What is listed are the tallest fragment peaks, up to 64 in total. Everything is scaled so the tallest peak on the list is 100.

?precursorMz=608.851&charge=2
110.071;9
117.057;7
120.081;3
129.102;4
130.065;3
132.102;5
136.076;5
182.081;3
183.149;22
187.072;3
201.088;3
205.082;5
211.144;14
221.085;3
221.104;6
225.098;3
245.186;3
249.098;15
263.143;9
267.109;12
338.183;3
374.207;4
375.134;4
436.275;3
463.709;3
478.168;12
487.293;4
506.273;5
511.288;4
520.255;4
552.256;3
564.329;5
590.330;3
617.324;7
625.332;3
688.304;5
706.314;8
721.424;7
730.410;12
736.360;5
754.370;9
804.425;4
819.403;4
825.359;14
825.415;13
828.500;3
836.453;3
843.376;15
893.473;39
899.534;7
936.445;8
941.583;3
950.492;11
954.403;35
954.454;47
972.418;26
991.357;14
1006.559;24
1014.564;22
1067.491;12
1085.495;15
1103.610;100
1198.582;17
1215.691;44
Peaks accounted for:
205.082: y2+
617.324: y7+
730.410: y8+
893.473: y9+
1006.559: y10+
1103.610: y11+
211.144: b2+
487.293: b4+
941.583: b9+
564.329: b11++
187.072: y2-H2O+
183.149: a2+
374.207: int(PLY)
136.076: imm(Y)
Call: IPLYLKGGVADA
Assignment confidence: 98%
Modifications: none | Calculated monoisotopic mass: 1215.6863 Da | Matched intensity: 34% | Bond coverage: 8 of 11 | Protein: Cytochrome c oxidase subunit 7A2, mitochondrial (COX7A2, P14406) | Position in protein: 41-52 | Species: Homo sapiens | Measured neutral mass: 1215.687 Da | Order taken from the database: K6-V9

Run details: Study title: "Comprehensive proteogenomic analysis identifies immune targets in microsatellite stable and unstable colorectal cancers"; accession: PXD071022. The biological source of the sample is Homo sapiens. Recorded for this sample: material: primary tumor tissue (colon); clinical group: colorectal adenocarcinoma; extract: HLA class I peptides (W6/32 immunoprecipitation). No protease was added before measurement. Analysis was carried out on Orbitrap Ascend.